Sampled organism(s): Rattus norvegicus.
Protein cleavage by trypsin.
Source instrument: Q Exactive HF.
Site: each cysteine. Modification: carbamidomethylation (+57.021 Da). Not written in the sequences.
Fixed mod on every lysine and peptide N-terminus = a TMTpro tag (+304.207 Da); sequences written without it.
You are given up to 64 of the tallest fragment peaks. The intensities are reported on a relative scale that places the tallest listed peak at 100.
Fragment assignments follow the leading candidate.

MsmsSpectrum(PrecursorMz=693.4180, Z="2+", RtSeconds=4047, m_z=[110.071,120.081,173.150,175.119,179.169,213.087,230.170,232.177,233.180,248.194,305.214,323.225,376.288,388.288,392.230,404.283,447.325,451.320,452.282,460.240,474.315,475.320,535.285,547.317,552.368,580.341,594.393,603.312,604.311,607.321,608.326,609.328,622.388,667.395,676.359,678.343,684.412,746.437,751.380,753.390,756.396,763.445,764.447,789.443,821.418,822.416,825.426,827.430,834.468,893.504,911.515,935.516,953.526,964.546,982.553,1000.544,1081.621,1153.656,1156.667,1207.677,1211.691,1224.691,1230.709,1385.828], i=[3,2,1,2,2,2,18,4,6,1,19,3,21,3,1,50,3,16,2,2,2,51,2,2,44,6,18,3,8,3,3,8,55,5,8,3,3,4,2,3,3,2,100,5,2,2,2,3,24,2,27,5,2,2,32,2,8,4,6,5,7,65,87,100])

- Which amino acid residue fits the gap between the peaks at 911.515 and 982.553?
  The match is alanine (A): gap 71.038, residue mass 71.037.

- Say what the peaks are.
  y1 (451.32); y2 (552.37); y3 (667.40); y4 (764.45); y5 (911.52); y6 (982.55); b1 (404.28); b2 (475.32); b3 (622.39); b5 (834.47); b6 (935.52); y4-H2O (746.44); y5-H2O (893.50); y6-H2O (964.55); a1 (376.29); a2 (447.33); a3 (594.39); precursor-H2O^2 (684.41); precursor (1385.83); int(PD) (213.09); F immonium (120.08); intact tag (305.21)

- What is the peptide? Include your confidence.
  1. VAFPDTK | firm, 99%